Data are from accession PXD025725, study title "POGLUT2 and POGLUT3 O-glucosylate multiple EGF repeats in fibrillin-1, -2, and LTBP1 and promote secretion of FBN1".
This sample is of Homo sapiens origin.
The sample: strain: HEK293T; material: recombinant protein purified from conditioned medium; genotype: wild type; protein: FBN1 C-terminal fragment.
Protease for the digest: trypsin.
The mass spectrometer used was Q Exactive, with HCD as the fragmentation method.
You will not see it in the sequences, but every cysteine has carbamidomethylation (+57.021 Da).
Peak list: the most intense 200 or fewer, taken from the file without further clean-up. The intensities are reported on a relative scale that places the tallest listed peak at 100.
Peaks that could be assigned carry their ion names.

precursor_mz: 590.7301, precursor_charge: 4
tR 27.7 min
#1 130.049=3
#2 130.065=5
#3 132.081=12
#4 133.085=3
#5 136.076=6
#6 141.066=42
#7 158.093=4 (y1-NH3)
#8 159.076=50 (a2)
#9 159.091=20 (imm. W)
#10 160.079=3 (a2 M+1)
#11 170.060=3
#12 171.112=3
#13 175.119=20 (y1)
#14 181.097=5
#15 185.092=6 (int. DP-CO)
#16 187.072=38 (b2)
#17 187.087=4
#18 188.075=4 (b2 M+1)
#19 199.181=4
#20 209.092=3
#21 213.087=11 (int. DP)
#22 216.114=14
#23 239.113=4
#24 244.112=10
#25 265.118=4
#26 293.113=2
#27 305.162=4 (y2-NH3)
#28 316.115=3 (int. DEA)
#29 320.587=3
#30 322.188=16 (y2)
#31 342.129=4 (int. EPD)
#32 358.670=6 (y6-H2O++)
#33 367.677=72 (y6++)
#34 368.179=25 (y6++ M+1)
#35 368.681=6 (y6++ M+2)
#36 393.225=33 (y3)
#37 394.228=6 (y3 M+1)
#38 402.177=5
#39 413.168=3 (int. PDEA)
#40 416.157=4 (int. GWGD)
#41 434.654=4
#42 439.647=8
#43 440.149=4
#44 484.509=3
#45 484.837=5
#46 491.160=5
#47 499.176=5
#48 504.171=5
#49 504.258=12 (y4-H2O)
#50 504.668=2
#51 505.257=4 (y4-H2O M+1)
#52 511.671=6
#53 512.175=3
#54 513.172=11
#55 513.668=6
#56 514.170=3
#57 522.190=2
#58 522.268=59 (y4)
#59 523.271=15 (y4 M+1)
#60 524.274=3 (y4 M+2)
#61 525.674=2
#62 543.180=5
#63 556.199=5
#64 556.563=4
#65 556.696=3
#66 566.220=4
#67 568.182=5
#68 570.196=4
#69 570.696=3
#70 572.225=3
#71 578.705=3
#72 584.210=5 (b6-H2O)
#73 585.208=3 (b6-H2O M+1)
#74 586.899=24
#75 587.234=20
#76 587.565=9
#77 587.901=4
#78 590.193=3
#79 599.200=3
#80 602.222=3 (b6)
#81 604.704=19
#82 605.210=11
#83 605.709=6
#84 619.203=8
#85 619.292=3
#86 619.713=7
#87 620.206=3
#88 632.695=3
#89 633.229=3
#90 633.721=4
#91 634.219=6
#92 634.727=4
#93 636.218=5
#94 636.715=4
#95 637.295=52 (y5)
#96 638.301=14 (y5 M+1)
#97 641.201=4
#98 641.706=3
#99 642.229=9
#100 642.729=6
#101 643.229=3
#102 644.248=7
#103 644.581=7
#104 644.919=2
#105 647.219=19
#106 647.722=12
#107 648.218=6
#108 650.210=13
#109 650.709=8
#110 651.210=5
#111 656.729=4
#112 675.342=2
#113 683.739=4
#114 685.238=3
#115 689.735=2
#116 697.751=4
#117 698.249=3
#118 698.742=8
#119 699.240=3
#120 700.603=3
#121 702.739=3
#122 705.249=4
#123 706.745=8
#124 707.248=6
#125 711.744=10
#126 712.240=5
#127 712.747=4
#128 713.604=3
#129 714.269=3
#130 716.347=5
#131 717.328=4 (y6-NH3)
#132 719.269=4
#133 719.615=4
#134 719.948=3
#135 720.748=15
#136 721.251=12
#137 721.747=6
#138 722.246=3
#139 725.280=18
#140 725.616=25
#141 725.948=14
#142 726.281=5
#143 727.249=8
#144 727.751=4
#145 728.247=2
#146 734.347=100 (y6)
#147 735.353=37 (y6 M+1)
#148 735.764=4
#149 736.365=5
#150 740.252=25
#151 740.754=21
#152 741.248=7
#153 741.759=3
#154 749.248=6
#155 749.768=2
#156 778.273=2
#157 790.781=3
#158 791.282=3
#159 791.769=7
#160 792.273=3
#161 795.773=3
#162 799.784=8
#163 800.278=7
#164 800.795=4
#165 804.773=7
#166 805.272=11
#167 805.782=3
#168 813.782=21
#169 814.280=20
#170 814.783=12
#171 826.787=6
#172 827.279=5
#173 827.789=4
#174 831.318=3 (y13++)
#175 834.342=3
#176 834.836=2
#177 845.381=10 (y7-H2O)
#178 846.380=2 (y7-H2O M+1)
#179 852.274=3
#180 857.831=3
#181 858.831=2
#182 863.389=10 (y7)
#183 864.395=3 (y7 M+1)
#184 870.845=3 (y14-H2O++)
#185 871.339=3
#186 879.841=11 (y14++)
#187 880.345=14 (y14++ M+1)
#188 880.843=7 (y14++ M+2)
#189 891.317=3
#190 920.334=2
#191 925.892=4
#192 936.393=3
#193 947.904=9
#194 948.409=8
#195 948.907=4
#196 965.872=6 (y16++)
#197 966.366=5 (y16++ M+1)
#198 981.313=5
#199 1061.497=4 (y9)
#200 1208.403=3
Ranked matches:
1. GEGWGDPCELCPTEPDEAFR and a potassium ion in place of a proton (+37.956 Da), position not fixed by the fragments, probability 0.90
Source protein: Fibrillin-1 (FBN1, P35555) | Position in protein: 2089-2108 | Species: Homo sapiens | Precursor neutral mass: 2358.891 Da